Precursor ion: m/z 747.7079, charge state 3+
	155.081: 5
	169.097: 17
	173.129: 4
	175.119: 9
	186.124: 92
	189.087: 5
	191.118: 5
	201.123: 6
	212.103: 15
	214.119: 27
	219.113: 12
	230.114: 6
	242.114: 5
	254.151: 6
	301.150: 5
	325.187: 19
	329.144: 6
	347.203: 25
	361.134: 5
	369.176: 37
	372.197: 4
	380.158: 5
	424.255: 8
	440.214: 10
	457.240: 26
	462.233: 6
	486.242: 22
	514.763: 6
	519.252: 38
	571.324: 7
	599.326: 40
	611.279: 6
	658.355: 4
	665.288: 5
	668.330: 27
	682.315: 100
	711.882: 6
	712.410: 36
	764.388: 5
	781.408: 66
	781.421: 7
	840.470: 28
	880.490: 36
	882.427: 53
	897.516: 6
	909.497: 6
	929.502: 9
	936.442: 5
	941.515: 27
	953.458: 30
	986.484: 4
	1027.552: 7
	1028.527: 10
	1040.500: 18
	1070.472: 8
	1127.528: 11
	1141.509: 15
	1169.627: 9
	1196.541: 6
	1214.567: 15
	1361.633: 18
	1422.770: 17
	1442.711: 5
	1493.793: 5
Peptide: KNDVPNIVFSSSATVYGDATR
Chance of being right: 99%
Formula: C97H153N27O34
Precursor mass error: -2.4 ppm
Share of listed intensity explained: 49%
Backbone bonds with an ion: 14 of 20
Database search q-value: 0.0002
Protein match: UDP-glucose 4-epimerase (BJF96_g8849, A0A2J8E370)
Location: 117-137
Precursor neutral mass: 2240.102 Da
Order not shown by the fragments: K1-V4, P5-N6, T14-V15, A19-T20
What each peak is: {"y1 +R": 175.12, "y3 +AT": 347.20, "y4 +D": 462.23, "y5 +G": 519.25, "y6 +Y": 682.32, "y8 +TV": 882.43, "y9 +A": 953.46, "y10 +S": 1040.50, "y11 +S": 1127.53, "y12 +S": 1214.57, "y13 +F": 1361.63, "b4": 457.24, "b6 +PN": 668.33, "b7 +I": 781.42, "b8 +V": 880.49, "b9 +F": 1027.55, "y6-NH3": 665.29, "y9-NH3": 936.44, "y12-H2O": 1196.54, "b4-NH3": 440.21, "b7-NH3": 764.39, "b14-H2O": 1442.71, "int TV-CO": 173.13, "int TV": 201.12, "int PN": 212.10, "int PNI": 325.19, "int NDV": 329.14, "int VPNI": 424.26, "int PNIVF": 571.32, "int PNIVFS": 658.36}

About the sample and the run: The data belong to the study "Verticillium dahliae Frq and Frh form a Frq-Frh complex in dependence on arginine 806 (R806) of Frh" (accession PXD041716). Sample species: Verticillium dahliae JR2. Sample conditions: strain: JR2; material: mycelium; medium: simulated xylem medium; time: 2 days; extract: GFP pull-down eluate. The digestion used trypsin. The peptides were measured on Q Exactive HF. Peaks come from MaxQuant's processed lists, in which most multiply charged fragments are given as 1+.